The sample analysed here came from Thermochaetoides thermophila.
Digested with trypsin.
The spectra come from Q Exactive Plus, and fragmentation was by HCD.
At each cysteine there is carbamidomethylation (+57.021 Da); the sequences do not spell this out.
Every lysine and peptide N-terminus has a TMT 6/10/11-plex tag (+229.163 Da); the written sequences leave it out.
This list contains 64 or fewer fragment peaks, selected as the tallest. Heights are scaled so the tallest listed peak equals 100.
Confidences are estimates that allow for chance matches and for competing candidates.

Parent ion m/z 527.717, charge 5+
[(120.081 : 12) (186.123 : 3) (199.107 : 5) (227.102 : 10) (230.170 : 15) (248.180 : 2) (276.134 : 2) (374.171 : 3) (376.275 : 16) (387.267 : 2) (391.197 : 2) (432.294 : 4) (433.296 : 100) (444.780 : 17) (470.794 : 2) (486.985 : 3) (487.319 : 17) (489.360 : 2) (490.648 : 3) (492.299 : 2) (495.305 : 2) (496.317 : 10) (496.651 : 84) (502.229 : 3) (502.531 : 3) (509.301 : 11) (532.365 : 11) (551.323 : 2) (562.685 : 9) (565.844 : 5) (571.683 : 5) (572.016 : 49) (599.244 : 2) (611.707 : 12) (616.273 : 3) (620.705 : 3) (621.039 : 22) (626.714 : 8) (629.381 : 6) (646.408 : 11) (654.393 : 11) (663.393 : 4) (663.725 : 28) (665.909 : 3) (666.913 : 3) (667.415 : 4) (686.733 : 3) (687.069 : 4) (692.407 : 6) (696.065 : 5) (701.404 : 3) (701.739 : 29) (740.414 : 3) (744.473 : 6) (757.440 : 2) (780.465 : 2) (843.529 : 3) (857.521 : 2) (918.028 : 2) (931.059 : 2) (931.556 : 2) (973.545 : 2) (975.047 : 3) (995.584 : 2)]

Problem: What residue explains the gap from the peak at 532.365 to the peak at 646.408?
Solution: With a residue mass of 114.043, asparagine (N) matches the gap of 114.043.

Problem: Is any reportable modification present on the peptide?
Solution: The answer is no.

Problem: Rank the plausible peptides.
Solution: SKVDELKPEFQNVGK 99%

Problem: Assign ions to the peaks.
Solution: 120.081 imm F, 199.107 PE-CO internal, 227.102 PE internal, 230.170 intact tag, 276.134 FQ internal, 374.171 PEF internal, 376.275 y1, 387.267 b3²⁺, 433.296 y2, 444.780 b4²⁺, 496.651 b7³⁺, 502.229 PEFQ internal, 509.301 b5²⁺, 532.365 y3, 565.844 b6²⁺, 572.016 b9³⁺, 616.273 PEFQN internal, 621.039 b10³⁺, 629.381 y4-NH3, 646.408 y4, 663.725 b11³⁺, 701.404 KVDE internal, 701.739 b12³⁺, 744.473 b7²⁺, 757.440 y5-NH3, 857.521 b9²⁺, 931.059 b10²⁺, 931.556 b10²⁺+i